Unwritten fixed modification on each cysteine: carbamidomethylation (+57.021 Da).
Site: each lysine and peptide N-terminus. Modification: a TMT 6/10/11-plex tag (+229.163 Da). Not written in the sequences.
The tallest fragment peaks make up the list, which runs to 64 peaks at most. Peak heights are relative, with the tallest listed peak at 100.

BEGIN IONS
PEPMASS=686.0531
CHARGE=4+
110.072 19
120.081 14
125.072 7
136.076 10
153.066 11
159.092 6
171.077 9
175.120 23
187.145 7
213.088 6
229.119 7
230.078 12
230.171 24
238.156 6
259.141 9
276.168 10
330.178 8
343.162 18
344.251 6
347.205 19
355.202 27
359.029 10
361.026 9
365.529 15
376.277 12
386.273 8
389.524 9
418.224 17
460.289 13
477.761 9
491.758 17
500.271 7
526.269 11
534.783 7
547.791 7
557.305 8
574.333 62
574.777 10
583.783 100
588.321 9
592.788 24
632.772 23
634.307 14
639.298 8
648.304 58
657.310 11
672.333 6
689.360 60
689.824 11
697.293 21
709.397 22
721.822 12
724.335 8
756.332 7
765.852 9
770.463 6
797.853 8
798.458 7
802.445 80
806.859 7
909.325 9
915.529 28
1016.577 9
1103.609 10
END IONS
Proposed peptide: RHADGS(ph)FS(ph)DEM(ox)STILDNLATR
Certainty: 85%
Competing matches: RHADGS(ph)FSDEM(ox)S(ph)TILDNLATR 10%
The doubt is over which residue is modified.
Modified residues: phosphorylation on S6, phosphorylation on S8 and oxidation on M11 | Elemental formula: C104[13C]4H176N31[15N]O45P2S | Explained intensity: 54% | Protein: Pro-glucagon (Gcg, P55095) | Protein positions: 145-165 | Measured neutral mass: 2740.183 Da
Marked peaks (top candidate):
y1: 175.120
y2: 276.168
y3: 347.205
y4: 460.289
y5: 574.333
y6: 689.360
y7: 802.445
y8: 915.529
y9: 1016.577
y10: 1103.609
b1: 386.273
b4: 709.397
b4++: 355.202
y2-NH3: 259.141
y3-NH3: 330.178
y5-NH3: 557.305
y6-NH3: 672.333
b6-H3PO4++: 418.224
b7-H3PO4++: 491.758
b9-H3PO4++: 632.772
b10-H3PO4++: 697.293
internal LD: 229.119
internal DN: 230.078
internal LDN: 343.162
immonium H: 110.072
immonium F: 120.081
intact tag: 230.171

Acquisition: The origin of the sample is Mus musculus. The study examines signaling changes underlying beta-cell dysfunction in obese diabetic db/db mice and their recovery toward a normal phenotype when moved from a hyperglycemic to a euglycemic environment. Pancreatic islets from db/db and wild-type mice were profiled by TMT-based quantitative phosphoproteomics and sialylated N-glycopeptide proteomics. Recorded for this sample: strain: C57BL/6J; material: pancreatic islets.